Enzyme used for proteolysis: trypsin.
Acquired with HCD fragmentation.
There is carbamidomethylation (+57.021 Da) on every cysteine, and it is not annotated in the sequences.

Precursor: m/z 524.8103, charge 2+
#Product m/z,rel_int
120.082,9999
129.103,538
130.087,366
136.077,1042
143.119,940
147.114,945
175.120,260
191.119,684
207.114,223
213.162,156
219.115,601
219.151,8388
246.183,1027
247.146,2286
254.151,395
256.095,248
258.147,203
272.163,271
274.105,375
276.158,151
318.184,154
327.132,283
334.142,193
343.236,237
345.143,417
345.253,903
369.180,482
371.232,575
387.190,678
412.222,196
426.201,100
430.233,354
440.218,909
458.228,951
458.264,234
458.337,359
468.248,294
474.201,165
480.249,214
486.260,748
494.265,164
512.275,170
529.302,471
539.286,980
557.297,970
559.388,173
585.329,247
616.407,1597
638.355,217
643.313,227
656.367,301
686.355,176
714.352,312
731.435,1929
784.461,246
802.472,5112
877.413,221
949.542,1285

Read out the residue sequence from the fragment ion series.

From precursor m/z 524.8103 and charge 2+, the neutral mass comes to 1047.606 Da.

With water plus a proton (19.018) as the starting point, the y ladder from the C-terminus reads:
y1 147.114: +128.096 = K
y2 246.183: +99.069 = V
y3 345.253: +99.070 = V
y4 458.337: +113.084 = L/I
y5 559.388: +101.051 = T
y6 616.407: +57.019 = G
y7 731.435: +115.028 = maybe D
y8 802.472: +71.037 = A
y9 949.542: +147.070 = F
Gap from the last y ion to MH+: 99.07 = V

From a start of one proton (1.007), the b ions read from the N-terminal end:
b2 247.146: +246.139 = a gap that may be F + V (this step gives no order)
b3 318.184: +71.038 = A

From these steps alone: VFA{115.028}GTLVVK. I and L are not distinguished.

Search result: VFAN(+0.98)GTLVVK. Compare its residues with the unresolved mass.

Gap 115.028 -> N(+0.98) (115.027)
Its calculated mass is 1047.596 Da, and the precursor gives 1047.606.

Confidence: 0.99
Peak identities: 147.114 y1; 246.183 y2; 345.253 y3; 458.337 y4; 559.388 y5; 616.407 y6; 731.435 y7; 802.472 y8; 949.542 y9; 247.146 b2; 318.184 b3; 129.103 y1-H2O; 130.087 y1-NH3; 784.461 y8-H2O; 686.355 b7-H2O; 219.151 a2; 191.119 internal FA-CO; 213.162 internal LV; 219.115 internal FA; 254.151 internal GTL-H2O; 256.095 internal N(+0.98)GT-H2O; 272.163 internal GTL; 274.105 internal N(+0.98)GT; 334.142 internal FAN(+0.98); 345.143 internal AN(+0.98)GT; 371.232 internal GTLV; 387.190 internal N(+0.98)GTL; 120.082 imm. F